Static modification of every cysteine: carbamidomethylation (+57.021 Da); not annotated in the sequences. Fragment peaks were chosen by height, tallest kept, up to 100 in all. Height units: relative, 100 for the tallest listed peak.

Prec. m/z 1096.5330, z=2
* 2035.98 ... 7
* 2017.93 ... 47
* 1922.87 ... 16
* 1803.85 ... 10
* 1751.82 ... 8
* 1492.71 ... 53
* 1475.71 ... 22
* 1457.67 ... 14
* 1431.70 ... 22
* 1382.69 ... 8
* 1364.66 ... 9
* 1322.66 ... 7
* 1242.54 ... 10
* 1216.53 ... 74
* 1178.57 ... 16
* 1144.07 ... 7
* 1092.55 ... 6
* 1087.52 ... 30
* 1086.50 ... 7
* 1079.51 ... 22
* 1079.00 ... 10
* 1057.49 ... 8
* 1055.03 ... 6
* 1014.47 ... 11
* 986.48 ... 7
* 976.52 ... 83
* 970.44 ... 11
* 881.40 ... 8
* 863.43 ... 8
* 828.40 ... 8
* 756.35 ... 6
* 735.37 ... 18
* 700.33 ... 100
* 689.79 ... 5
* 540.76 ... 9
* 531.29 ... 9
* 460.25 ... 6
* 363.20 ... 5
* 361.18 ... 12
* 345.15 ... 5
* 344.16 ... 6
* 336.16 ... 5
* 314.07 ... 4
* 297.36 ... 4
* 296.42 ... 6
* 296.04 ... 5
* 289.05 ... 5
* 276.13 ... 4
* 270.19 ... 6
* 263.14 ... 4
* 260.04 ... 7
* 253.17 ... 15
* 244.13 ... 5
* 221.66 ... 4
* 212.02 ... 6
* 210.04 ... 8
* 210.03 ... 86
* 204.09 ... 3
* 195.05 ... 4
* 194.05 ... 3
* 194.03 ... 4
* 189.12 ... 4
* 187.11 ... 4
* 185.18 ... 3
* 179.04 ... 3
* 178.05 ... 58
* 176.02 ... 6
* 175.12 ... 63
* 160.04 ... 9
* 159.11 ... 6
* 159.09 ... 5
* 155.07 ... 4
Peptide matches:
* IRGNSGDQWSDLQGFAVADR	confident, 99%
Modifications: none
Chemical formula: C93H142N30O32
Share of listed intensity explained: 58%
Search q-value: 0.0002
Observed mass: 2191.051 Da
Marked peaks: 159.09 is immonium W | 175.12 is y1 | 253.17 is b2-17 | 270.19 is b2 | 276.13 is int. GFA | 344.16 is y3-17 | 361.18 is y3 | 460.25 is y4 | 531.29 is y5 | 700.33 is b7 | 735.37 is y7 | 828.40 is b8 | 863.43 is y8 | 976.52 is y9 | 1014.47 is b9 | 1087.52 is prec-18^2 | 1178.57 is y11 | 1216.53 is b11 | 1364.66 is y12 | 1457.67 is b13 | 1475.71 is y13-17 | 1492.71 is y13 | 1922.87 is y18 | 2017.93 is b19

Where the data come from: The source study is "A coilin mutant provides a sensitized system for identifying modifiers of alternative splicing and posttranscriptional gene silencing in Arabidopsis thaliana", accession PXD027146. This one is from Arabidopsis thaliana. Sample details: strain: Col-0; material: seedlings; time: 2 weeks old. Proteins were proteolysed with trypsin. Spectra were acquired by HCD fragmentation; the instrument was Q Exactive.